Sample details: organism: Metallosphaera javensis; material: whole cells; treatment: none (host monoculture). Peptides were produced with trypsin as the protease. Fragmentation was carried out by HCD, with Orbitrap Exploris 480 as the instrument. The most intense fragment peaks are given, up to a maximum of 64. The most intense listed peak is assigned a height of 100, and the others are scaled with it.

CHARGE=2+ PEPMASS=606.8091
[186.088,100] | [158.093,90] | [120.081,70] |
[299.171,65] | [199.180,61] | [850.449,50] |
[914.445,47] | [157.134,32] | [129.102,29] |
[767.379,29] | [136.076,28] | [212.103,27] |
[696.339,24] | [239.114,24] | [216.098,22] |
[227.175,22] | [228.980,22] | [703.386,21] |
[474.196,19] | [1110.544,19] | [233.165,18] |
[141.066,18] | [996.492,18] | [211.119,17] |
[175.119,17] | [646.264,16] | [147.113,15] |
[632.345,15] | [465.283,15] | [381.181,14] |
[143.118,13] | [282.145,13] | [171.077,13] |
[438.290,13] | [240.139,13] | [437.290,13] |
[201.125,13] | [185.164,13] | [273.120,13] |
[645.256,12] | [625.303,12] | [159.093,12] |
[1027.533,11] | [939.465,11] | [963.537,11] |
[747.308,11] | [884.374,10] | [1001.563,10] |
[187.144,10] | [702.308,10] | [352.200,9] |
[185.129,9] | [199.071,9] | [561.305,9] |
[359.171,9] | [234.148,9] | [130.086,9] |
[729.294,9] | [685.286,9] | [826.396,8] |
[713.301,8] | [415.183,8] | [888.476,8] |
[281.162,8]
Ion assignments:
147.113: y1
234.148: y2
381.181: y3
625.303: y5
696.339: y6
767.379: y7
914.445: y8
1027.533: y9
186.088: b2
299.171: b3
129.102: y1-18
130.086: y1-17
561.305: y5-64
632.345: y6-64
850.449: y8-64
963.537: y9-64
281.162: b3-18
282.145: b3-17
158.093: a2
120.081: imm F
Best candidate: NAIFAAMLM[Oxidation]SK
Posterior probability: 0.95
Calculated mass: 1211.6043 Da | Error: -0.5 ppm | Matched intensity: 48% | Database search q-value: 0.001 | Observed mass: 1211.604 Da | Order not fixed by the main ion series: N1-A2, M7-L8